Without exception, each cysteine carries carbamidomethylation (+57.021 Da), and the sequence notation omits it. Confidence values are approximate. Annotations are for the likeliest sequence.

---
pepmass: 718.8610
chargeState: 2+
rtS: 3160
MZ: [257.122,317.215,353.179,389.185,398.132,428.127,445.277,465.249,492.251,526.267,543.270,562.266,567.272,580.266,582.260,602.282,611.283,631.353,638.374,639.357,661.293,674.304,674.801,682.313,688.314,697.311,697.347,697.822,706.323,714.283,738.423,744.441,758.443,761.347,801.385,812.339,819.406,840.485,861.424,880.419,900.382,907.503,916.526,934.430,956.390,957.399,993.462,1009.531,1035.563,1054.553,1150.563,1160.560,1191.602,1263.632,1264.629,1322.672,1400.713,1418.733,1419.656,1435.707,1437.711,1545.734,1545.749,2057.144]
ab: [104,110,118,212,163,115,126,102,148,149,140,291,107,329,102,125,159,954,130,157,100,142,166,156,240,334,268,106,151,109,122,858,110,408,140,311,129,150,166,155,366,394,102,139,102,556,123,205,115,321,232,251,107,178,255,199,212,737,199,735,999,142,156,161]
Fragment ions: y3 at 317.215, y4 at 445.277, y5 at 631.353, y6 at 744.441, y7 at 907.503, y8 at 1035.563, y10 at 1264.629
Best hit: ATNDQYLWQVAK
Match probability: 0.99
Modifications: none
Monoisotopic mass: 1435.7096 Da
Error: -1.5 ppm
Share of listed intensity explained: 19%
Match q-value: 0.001
Observed mass: 1435.707 Da
Order not fixed by the main ion series: A1-T2, N3-D4, V10-K12

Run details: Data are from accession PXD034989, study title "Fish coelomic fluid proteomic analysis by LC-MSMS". Proteins were subjected to digestion with trypsin. The experiment used timsTOF Pro as its mass spectrometer.